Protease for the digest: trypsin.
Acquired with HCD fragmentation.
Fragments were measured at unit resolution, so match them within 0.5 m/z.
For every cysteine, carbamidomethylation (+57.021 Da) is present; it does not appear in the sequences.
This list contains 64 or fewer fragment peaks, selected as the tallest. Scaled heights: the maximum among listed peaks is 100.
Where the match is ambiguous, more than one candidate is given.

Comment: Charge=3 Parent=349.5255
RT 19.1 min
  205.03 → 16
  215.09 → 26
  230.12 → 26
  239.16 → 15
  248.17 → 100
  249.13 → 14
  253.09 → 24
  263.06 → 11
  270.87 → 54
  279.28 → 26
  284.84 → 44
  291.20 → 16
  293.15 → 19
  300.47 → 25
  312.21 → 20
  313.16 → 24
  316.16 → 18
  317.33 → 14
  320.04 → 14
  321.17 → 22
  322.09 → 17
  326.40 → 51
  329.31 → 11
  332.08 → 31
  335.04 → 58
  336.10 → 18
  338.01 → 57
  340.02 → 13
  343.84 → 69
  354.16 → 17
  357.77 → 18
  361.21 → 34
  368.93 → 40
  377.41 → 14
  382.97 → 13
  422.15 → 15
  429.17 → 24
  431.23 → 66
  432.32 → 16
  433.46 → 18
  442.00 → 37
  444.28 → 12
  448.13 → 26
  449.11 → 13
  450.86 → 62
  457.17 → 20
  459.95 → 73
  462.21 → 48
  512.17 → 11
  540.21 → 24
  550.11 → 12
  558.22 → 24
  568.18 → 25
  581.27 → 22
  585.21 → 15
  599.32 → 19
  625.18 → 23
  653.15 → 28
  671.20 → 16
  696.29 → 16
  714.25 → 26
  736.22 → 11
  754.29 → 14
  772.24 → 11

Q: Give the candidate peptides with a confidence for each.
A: KGFDHTLTK (confident, 99%)

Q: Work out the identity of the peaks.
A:
  230.12 y2-H2O
  248.17 y2
  293.15 b5²⁺
  357.77 y6²⁺
  361.21 y3
  431.23 y7²⁺
  448.13 b4
  450.86 b8²⁺
  459.95 y8²⁺
  462.21 y4
  585.21 b5
  599.32 y5
  714.25 y6

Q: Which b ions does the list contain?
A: b4, b5 and b8.